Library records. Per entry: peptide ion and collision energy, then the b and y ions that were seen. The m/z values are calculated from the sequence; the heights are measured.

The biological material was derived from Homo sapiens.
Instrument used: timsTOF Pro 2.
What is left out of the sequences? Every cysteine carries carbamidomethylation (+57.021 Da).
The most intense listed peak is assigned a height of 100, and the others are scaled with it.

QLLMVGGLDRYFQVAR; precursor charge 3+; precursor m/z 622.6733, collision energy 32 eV
242.1499	33	b2
345.2245	35	y3
355.2340	71	b3
470.2616	48	y7++
473.2831	62	y4
542.3026	41	b10++
612.8278	48	y10++
620.3515	39	y5
641.3386	100	y11++
642.3643	14	b6
690.8727	41	y12++
756.3930	51	y13++
812.9351	29	y14++
846.4505	58	b15++
869.4771	32	y15++

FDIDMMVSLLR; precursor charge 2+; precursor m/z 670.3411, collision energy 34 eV
263.1026	31	b2
288.2030	23	y2
376.1867	24	b3
401.2871	48	y3
488.3191	51	y4
587.3875	12	y5
718.4280	100	y6
849.4685	42	y7
964.4954	28	y8
1077.5795	15	y9
1192.6064	13	y10

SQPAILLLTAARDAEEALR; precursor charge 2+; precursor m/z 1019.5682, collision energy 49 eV
359.2401	75	y3
488.2827	57	y4
688.3624	20	y6
803.3893	22	y7
836.5240	57	b8
1315.6964	20	y12
1350.7739	100	b13
1421.8110	20	b14

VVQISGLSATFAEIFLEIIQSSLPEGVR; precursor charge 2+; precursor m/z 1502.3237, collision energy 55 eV
527.3188	51	b5
557.3042	64	y5
670.3882	26	y6
697.4243	54	b7
757.4203	54	y7
844.4523	100	y8

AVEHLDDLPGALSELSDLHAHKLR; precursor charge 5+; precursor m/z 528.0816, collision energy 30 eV
300.1554	20	b3
381.2301	55	y6++
416.2980	22	y3
437.2143	37	b4
437.7721	22	y7++
524.2589	9	b10++
538.8016	21	y9++
550.2984	30	b5
553.3569	30	y4
559.7775	48	b11++
595.3436	30	y10++
616.3195	48	b12++
624.3940	100	y5
659.8649	30	y11++
665.3253	45	b6
724.3568	36	b14++
761.4529	26	y6
780.3522	44	b7
874.5370	34	y7
893.4363	10	b8
989.5639	17	y8
1118.5476	41	b11